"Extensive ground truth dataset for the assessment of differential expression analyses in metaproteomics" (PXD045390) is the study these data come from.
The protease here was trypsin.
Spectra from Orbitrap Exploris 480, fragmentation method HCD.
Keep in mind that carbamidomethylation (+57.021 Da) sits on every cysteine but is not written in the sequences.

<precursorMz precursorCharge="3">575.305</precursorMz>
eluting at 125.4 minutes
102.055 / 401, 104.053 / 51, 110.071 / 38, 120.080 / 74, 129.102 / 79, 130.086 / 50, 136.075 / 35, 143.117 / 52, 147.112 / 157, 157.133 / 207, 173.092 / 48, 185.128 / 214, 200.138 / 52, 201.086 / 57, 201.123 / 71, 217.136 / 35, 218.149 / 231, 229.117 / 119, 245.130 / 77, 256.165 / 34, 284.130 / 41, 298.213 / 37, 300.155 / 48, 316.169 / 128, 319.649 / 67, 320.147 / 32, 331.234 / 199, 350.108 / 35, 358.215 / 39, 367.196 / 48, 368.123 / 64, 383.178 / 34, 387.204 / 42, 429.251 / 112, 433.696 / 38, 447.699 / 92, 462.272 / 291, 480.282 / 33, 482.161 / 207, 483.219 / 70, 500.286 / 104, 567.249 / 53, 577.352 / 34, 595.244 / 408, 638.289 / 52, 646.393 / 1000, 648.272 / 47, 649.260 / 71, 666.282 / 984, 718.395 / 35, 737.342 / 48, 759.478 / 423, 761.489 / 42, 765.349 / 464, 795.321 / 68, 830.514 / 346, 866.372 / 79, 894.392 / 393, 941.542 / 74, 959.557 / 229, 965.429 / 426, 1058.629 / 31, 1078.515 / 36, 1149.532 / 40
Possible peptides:
- DDHNLAVEALALMLAK (confidence 0.99)
Modified residues: none | Formula: C75H126N20O24S | Bonds covered: 12 of 15
What each peak is: immonium E at 102.055, immonium M at 104.053, immonium H at 110.071, y1-H2O at 129.102, y1-NH3 at 130.086, y1 at 147.112, int(LA-CO) at 157.133, int(EA-CO) at 173.092, int(LA) at 185.128, y2-H2O at 200.138, int(EA) at 201.086, y2-NH3 at 201.123, int(LM-CO) at 217.136, y2 at 218.149, int(VE) at 229.117, int(LM) at 245.130, int(ALA) at 256.165, int(LAL) at 298.213, int(AVE) at 300.155, int(ALM) at 316.169, y3 at 331.234, b3-H2O at 350.108, int(LML) at 358.215, b3 at 368.123, b7++ at 383.178, int(LALM) at 429.251, b8++ at 447.699, y4 at 462.272, y9++ at 480.282, b4 at 482.161, b9++ at 483.219, a5 at 567.249, b5 at 595.244, a6 at 638.289, y6 at 646.393, b6-H2O at 648.272, b6-NH3 at 649.260, b6 at 666.282, y7 at 759.478, b7 at 765.349, y8 at 830.514, b8 at 894.392, y9-H2O at 941.542, y9 at 959.557, b9 at 965.429, y10 at 1058.629, b10 at 1078.515